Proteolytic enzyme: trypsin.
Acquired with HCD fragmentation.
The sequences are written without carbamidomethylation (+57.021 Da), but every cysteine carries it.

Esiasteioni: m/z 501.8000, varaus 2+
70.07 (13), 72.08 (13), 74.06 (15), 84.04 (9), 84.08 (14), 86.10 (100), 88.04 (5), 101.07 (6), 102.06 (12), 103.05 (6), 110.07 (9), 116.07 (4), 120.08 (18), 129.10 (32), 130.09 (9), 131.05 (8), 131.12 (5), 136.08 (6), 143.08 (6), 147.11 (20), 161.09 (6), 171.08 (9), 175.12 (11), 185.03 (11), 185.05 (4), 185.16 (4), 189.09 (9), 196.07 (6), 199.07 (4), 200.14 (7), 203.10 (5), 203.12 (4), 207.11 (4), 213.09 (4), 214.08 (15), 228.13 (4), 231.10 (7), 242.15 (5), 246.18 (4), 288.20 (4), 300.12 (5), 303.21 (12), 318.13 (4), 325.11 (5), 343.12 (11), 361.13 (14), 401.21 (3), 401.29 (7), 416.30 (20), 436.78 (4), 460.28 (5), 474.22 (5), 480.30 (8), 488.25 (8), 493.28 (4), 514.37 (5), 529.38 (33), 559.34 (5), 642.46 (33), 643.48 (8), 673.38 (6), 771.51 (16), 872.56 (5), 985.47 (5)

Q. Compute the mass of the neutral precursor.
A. Applying (m/z − 1.00728) × 2 yields 1001.585 Da.

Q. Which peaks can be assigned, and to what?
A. 86.10 immonium L/I, 529.38 y5, 642.46 y6, 129.10 y1-H2O, 147.11 y1, 771.51 y7, 214.08 b2-H2O, 74.06 immonium T, 84.08 immonium K-NH3, 361.13 b3, 72.08 immonium V, 102.06 immonium E, 343.12 b3-H2O, 84.04 immonium E-H2O, 130.09 y1-NH3, 131.05 b1, 103.05 a1, 872.56 y8, 474.22 b4, 436.78 y8++, 493.28 p-NH3++, 246.18 y2

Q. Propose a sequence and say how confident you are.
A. [+43.0058]-STELLLGVK, probability 0.90

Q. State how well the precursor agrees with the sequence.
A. The calculated m/z equals 501.7951; accordingly, the error equals +9.7 ppm.